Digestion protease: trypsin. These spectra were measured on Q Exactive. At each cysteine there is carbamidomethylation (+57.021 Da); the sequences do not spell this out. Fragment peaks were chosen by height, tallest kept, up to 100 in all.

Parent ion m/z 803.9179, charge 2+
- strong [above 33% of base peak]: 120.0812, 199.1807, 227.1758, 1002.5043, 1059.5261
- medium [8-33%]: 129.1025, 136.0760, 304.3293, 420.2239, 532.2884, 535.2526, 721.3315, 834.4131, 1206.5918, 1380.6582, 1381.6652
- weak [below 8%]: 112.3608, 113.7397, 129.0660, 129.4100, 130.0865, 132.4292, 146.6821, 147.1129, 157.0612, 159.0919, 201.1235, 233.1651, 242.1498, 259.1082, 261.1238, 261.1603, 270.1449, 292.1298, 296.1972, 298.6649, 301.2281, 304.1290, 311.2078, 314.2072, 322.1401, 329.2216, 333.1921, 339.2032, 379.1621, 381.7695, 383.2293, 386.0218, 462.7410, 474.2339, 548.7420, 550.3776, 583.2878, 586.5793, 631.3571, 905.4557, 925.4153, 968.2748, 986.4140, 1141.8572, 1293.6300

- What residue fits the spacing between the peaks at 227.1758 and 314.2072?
  The observed gap, 87.0314, agrees with the residue mass of serine (S), 87.0320.

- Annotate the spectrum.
  147.11 (y1), 333.19 (y2), 420.22 (y3), 535.25 (y4), 721.33 (y5), 834.41 (y6), 905.46 (y7), 1002.50 (y8), 1059.53 (y9), 1206.59 (y10), 1293.63 (y11), 1380.66 (y12), 227.18 (b2), 314.21 (b3), 129.10 (y1-H2O), 130.09 (y1-NH3), 296.20 (b3-H2O), 383.23 (b4-H2O), 199.18 (a2), 201.12 (int. LS), 292.13 (int. SFG), 304.13 (int. SSF-H2O), 322.14 (int. SSF), 339.20 (int. GPAL), 379.16 (int. SSFG), 583.29 (int. PALWD), 120.08 (immonium F), 159.09 (immonium W), 1381.67 (y12 isotope)

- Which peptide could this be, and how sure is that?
  LLSSFGPALWDSWK (prob. 99%)

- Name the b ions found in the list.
  b2 and b3.